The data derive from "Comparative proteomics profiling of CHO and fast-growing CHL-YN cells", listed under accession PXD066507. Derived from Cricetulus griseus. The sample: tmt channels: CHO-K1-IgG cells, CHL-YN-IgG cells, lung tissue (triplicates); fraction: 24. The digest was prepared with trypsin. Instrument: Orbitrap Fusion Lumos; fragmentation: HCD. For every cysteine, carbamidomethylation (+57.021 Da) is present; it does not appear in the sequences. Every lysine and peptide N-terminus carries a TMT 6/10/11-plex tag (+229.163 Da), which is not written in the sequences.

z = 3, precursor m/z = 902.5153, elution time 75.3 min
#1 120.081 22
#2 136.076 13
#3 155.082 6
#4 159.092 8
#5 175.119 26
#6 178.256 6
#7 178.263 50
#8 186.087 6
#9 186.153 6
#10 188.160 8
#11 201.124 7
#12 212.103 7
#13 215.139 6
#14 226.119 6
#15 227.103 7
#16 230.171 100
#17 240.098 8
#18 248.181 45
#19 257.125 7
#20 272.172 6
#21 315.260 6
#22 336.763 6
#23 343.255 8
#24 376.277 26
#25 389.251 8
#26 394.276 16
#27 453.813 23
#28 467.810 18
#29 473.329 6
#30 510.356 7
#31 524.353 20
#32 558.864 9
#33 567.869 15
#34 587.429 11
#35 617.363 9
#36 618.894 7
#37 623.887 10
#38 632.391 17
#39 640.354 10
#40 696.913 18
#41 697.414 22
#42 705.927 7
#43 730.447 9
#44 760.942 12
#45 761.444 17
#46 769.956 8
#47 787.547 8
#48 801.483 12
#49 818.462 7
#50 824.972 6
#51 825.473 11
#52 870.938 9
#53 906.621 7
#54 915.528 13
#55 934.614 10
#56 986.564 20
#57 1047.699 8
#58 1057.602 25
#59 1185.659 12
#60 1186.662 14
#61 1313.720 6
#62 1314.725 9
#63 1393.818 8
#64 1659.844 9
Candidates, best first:
1. KLSFLSEEQQAANALVETIR	very high
Precursor mass error: +2.8 ppm | Share of listed intensity explained: 60% | Bond coverage: 16 of 19 | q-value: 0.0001 | Stretches of unproven order: L2-S3, V16-E17, T18-I19
Fragment annotation: imm F (120.081), y1+ (175.119), intact tag (230.171), internal-AAN (257.125), y3+ (389.251), b3++ (394.276), b4++ (467.810), b5++ (524.353), b6-H2O++ (558.864), b6++ (567.869), b1+ (587.429), y5+ (617.363), b7++ (632.391), b8++ (696.913), b8++ isotope (697.414), y6+ (730.447), b9++ (760.942), b9++ isotope (761.444), b3+ (787.547), y7+ (801.483), b10++ (824.972), b10++ isotope (825.473), a4+ (906.621), y8+ (915.528), b4+ (934.614), y9+ (986.564), b5+ (1047.699), y10+ (1057.602), y11+ (1185.659), y11+ isotope (1186.662), y12+ (1313.720), y12+ isotope (1314.725)